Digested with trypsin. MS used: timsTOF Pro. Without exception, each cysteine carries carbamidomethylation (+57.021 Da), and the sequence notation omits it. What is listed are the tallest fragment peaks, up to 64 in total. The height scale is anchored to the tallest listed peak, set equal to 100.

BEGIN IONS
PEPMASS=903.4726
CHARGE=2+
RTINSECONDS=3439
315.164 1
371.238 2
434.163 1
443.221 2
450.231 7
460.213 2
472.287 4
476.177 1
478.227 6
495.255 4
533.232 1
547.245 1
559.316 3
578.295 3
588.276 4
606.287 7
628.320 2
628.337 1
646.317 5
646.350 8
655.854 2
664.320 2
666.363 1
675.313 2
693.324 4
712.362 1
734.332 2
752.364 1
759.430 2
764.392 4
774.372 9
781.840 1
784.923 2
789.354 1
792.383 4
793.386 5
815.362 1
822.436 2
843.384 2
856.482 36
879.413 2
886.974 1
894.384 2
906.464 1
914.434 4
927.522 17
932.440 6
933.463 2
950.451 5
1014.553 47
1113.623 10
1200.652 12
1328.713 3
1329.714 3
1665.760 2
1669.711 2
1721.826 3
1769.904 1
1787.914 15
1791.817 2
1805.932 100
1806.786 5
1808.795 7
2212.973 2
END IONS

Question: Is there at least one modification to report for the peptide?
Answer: No, there is none to report.

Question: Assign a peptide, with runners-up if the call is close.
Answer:
  YGSGLQSVSAPLSSTPVR (99%)

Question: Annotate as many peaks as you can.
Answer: 371.238 -> y3 +PVR | 472.287 -> y4 +T | 559.316 -> y5 +S | 646.350 -> y6 +S | 759.430 -> y7 +L | 856.482 -> y8 +P | 927.522 -> y9 +A | 1014.553 -> y10 +S | 1113.623 -> y11 +V | 1200.652 -> y12 +S | 1328.713 -> y13 +Q | 478.227 -> b5 | 606.287 -> b6 +Q | 693.324 -> b7 +S | 792.383 -> b8 +V | 879.413 -> b9 +S | 950.451 -> b10 +A | 628.337 -> y6-H2O | 655.854 -> y13-H2O++ | 784.923 -> y16-NH3++ | 460.213 -> b5-H2O | 588.276 -> b6-H2O | 675.313 -> b7-H2O | 774.372 -> b8-H2O | 932.440 -> b10-H2O | 450.231 -> a5 | 764.392 -> a8 | 1805.932 -> parent | 315.164 -> internal QSV | 1329.714 -> y13 iso1

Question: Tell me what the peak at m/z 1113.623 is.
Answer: Ion y11 is the peak at m/z 1113.623: the last 11 residues (VSAPLSSTPVR), charge 1+.

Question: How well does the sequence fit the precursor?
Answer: By calculation the m/z is 903.4732, which means an error of -0.7 ppm.